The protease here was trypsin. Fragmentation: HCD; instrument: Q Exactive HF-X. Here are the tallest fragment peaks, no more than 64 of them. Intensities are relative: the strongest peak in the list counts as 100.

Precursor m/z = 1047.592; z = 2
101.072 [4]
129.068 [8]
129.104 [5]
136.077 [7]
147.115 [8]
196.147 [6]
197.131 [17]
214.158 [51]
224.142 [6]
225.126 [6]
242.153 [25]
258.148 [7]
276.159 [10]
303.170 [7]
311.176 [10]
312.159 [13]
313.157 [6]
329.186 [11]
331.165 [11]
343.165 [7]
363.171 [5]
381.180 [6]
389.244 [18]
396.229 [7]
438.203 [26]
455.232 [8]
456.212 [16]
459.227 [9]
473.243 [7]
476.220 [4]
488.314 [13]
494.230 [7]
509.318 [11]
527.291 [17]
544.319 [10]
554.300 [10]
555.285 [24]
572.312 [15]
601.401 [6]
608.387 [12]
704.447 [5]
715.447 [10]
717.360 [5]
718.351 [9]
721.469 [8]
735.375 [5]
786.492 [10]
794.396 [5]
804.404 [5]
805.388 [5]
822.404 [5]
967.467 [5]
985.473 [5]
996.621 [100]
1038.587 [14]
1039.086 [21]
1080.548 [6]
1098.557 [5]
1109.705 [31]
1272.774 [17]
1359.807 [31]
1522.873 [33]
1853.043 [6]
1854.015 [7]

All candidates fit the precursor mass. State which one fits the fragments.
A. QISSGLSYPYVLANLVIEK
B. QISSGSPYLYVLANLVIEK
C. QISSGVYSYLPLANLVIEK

(C)

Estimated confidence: 99%
What each peak is:
mz,ion
101.072,a(1)+
129.104,y(1)-H2O+
136.077,Y immonium
147.115,y(1)+
214.158,a(2)+
224.142,b(2)-H2O+
225.126,b(2)-NH3+
242.153,b(2)+
258.148,y(2)-H2O+
276.159,y(2)+
311.176,b(3)-H2O+
312.159,b(3)-NH3+
329.186,b(3)+
331.165,internal-SSGV
389.244,y(3)+
396.229,internal-PLAN
455.232,b(5)-H2O+
456.212,b(5)-NH3+
473.243,b(5)+
488.314,y(4)+
509.318,internal-PLANL
544.319,a(6)+
554.300,b(6)-H2O+
555.285,b(6)-NH3+
572.312,b(6)+
601.401,y(5)+
608.387,internal-PLANLV
715.447,y(6)+
717.360,b(7)-H2O+
718.351,b(7)-NH3+
735.375,b(7)+
804.404,b(8)-H2O+
805.388,b(8)-NH3+
822.404,b(8)+
967.467,b(9)-H2O+
985.473,b(9)+
996.621,y(9)+
1038.587,precursor-H2O++
1039.086,precursor-NH3++
1080.548,b(10)-H2O+
1098.557,b(10)+
1109.705,y(10)+
1272.774,y(11)+
1359.807,y(12)+
1522.873,y(13)+
1853.043,y(17)+